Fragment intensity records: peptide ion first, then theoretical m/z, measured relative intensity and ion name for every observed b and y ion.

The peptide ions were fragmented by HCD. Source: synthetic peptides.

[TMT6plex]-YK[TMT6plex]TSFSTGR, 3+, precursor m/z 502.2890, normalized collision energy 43
175.119/1.000 y1
232.140/0.180 y2
333.188/0.150 y3
375.749/0.190 b2^2+
393.234/0.290 b1
420.220/0.260 y4
426.273/0.220 b3^2+
469.789/0.730 b4^2+
543.323/0.340 b5^2+
556.817/0.200 y8^2+
567.289/0.150 y5
586.839/0.300 b6^2+
637.363/0.040 b7^2+
654.321/0.240 y6
665.874/0.140 b8^2+
755.368/0.200 y7

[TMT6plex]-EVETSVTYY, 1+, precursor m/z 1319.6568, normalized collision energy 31
345.145/0.010 y2
359.213/0.330 b1
458.281/0.280 b2
587.324/0.600 b3
688.371/0.440 b4
775.404/1.000 b5
874.472/0.550 b6
975.520/0.540 b7
1138.583/0.150 b8

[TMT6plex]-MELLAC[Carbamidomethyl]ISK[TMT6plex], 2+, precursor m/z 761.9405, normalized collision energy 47
361.211/0.370 b1
376.276/0.170 y1
463.308/0.190 y2
490.253/1.000 b2
576.392/0.060 y3
603.337/0.450 b3
716.421/0.230 b4
736.422/0.060 y4
787.459/0.120 b5
807.460/0.050 y5
920.544/0.030 y6
947.489/0.030 b6

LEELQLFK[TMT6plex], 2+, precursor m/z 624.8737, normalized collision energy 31
243.134/0.500 b2
372.177/0.580 b3
376.276/0.710 y1
485.261/0.070 b4
523.344/1.000 y2
636.428/0.920 y3
764.487/0.480 y4
877.571/0.190 y5
1006.613/0.070 y6

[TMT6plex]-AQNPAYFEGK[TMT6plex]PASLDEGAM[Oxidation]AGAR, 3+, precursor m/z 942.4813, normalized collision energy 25
301.207/0.091 b1
429.266/0.091 b2
543.309/0.182 b3
649.309/0.091 y7
778.351/0.273 y8
782.930/1.000 b10^2+
838.435/0.364 y15^2+
866.975/0.091 b12^2+
910.491/0.091 b13^2+
1024.546/0.545 b15^2+
1089.068/0.182 b16^2+
1142.068/0.182 y20^2+
1150.573/0.182 b8
1261.584/0.273 y13

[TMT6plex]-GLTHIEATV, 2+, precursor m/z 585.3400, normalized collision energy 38
110.071/0.220 imm(H)
118.086/0.010 y1
219.134/0.100 y2
287.192/0.010 b1
319.695/1.000 b4^2+
376.237/0.250 b5^2+
400.276/0.060 b2
440.758/0.660 b6^2+
476.277/0.240 b7^2+
501.323/0.400 b3
526.801/0.020 b8^2+
638.382/0.590 b4
751.466/0.050 b5
880.509/0.030 b6